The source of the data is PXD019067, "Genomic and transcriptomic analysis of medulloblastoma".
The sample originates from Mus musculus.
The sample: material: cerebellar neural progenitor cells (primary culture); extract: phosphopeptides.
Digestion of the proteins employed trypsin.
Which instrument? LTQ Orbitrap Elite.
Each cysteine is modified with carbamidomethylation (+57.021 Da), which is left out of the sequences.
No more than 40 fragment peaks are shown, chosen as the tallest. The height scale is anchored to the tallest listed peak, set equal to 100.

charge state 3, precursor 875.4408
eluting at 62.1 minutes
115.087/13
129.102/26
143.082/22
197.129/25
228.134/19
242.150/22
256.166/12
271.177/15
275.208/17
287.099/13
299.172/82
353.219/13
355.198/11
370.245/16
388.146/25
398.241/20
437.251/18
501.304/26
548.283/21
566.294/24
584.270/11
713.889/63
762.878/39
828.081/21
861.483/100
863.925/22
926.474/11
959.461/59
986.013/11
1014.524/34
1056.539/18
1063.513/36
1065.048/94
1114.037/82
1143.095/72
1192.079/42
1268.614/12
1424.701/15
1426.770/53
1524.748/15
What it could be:
* AAVGVTGNDITTPPNKEPPPS(ph)PEKK [0.90]
Monoisotopic mass: 2623.2895 Da; Mass error: +4.2 ppm; Intensity explained: 91%; Source protein: Microtubule-associated protein 4 (Map4, P27546); Position in protein: 647-671; Species: Mus musculus; Observed mass: 2623.301 Da
Marked peaks: y2 at 275.208, y4 at 501.304, y8 at 959.461, y13 at 1524.748, y13^2 at 762.878, y15^2 at 863.925, y19^2 at 1063.513, y20^2 at 1114.037, y22^2 at 1192.079, y23^3 at 828.081, b2 at 143.082, b3 at 242.150, b4 at 299.172, b5 at 398.241, y1-18 at 129.102, y8-98 at 861.483, y13-98 at 1426.770, y13-98^2 at 713.889, y18-98^2 at 986.013, y19-98^2 at 1014.524, y20-98^2 at 1065.048, y22-98^2 at 1143.095, y24-17^2 at 1268.614, a2 at 115.087, a4 at 271.177, a5 at 370.245, internal AVG at 228.134, internal VGV at 256.166, internal GND at 287.099, internal KEP at 355.198, internal TGND at 388.146, internal PPNK at 437.251, internal PPNKE at 566.294